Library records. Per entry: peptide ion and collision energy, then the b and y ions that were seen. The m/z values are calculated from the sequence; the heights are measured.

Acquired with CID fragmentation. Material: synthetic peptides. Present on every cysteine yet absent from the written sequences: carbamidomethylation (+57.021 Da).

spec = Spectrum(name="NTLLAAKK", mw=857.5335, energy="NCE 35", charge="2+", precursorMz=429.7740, mass=[147.113, 209.145, 216.098, 265.687, 275.208, 322.229, 329.182, 346.245, 372.753, 417.282, 442.266, 513.303, 530.366, 584.340, 643.450, 712.435, 744.498], int=[13, 3, 39, 2, 47, 4, 27, 13, 36, 42, 5, 4, 88, 8, 100, 5, 8], annotation=["y1", "y4++", "b2", "y5++", "y2", "y6++", "b3", "y3", "y7++", "y4", "b4", "b5", "y5", "b6", "y6", "b7", "y7"])

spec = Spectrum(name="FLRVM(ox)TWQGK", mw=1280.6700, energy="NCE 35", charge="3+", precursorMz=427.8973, mass=[147.113, 204.134, 209.134, 258.668, 259.640, 261.160, 310.164, 332.186, 332.193, 382.710, 383.681, 417.261, 433.215, 475.749, 511.266, 516.329, 518.272, 539.779, 567.808, 568.289, 619.320, 663.365, 764.412, 766.355, 865.424, 950.492], int=[1, 1, 2, 1, 1, 10, 2, 11, 11, 2, 2, 4, 1, 2, 100, 3, 5, 1, 51, 51, 11, 1, 1, 1, 1, 1], annotation=["y1", "y2", "b3++", "b4++", "y4++", "b2", "y5++", "b5++", "y3", "b6++", "y6++", "b3", "y7++", "b7++", "y8++", "b4", "y4", "b8++", "y9++", "b9++", "y5", "b5", "b6", "y6", "y7", "b7"])

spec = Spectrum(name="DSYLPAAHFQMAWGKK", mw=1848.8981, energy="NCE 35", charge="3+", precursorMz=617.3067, mass=[203.066, 275.208, 295.176, 332.229, 366.130, 428.203, 479.214, 498.260, 518.309, 565.767, 566.790, 576.266, 589.346, 602.308, 631.287, 647.304, 686.353, 718.341, 720.386, 742.895, 759.845, 788.356, 824.427, 848.445, 852.404, 855.400, 867.943, 995.513, 1002.468, 1130.526, 1132.572, 1332.604, 1518.683], int=[1, 1, 1, 1, 8, 1, 8, 1, 2, 25, 2, 2, 10, 4, 1, 1, 100, 2, 1, 29, 1, 2, 35, 2, 3, 1, 1, 1, 1, 1, 1, 1, 1], annotation=["b2", "y2", "y5++", "y3", "b3", "b8++", "b4", "y8++", "y4", "b10++", "y9++", "b5", "y5", "y10++", "b11++", "b6", "y12++", "b7", "y6", "y13++", "b13++", "b14++", "y14++", "y7", "b15++", "b8", "y15++", "y8", "b9", "b10", "y9", "b12", "b13"])

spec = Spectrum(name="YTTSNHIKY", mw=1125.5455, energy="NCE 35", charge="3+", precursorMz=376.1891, mass=[182.081, 265.118, 310.176, 352.654, 366.166, 381.201, 409.196, 423.260, 431.725, 453.198, 473.243, 482.248, 560.319, 567.241, 674.362, 704.300, 761.394, 817.384, 862.442], int=[4, 16, 3, 1, 1, 5, 1, 13, 100, 1, 6, 58, 1, 1, 1, 1, 1, 1, 1], annotation=["y1", "b2", "y2", "b6++", "b3", "y6++", "b7++", "y3", "y7++", "b4", "b8++", "y8++", "y4", "b5", "y5", "b6", "y6", "b7", "y7"])

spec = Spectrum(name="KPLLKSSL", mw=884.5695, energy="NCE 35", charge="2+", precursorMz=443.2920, mass=[132.102, 219.134, 226.155, 274.176, 290.713, 306.166, 330.718, 334.229, 339.239, 377.745, 379.245, 434.261, 452.323, 547.345, 580.418, 660.429, 667.450, 754.482, 757.482], int=[2, 4, 7, 1, 1, 2, 2, 1, 4, 16, 42, 100, 11, 11, 9, 19, 3, 4, 81], annotation=["y1", "y2", "b2", "y5++", "b5++", "y3", "y6++", "b6++", "b3", "b7++", "y7++", "y4", "b4", "y5", "b5", "y6", "b6", "b7", "y7"])

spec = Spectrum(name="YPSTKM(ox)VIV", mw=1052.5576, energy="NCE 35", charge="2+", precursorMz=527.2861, mass=[231.170, 261.123, 289.153, 303.188, 330.239, 348.155, 362.670, 397.228, 412.205, 445.754, 449.203, 468.747, 477.274, 577.298, 605.369, 706.417, 724.333, 793.449, 823.402, 890.502, 936.486], int=[5, 7, 1, 1, 1, 2, 1, 3, 16, 35, 2, 100, 7, 2, 2, 3, 2, 14, 18, 2, 8], annotation=["y2", "b2", "b5++", "y5++", "y3", "b3", "b6++", "y7++", "b7++", "y8++", "b4", "b8++", "y4", "b5", "y5", "y6", "b6", "y7", "b7", "y8", "b8"])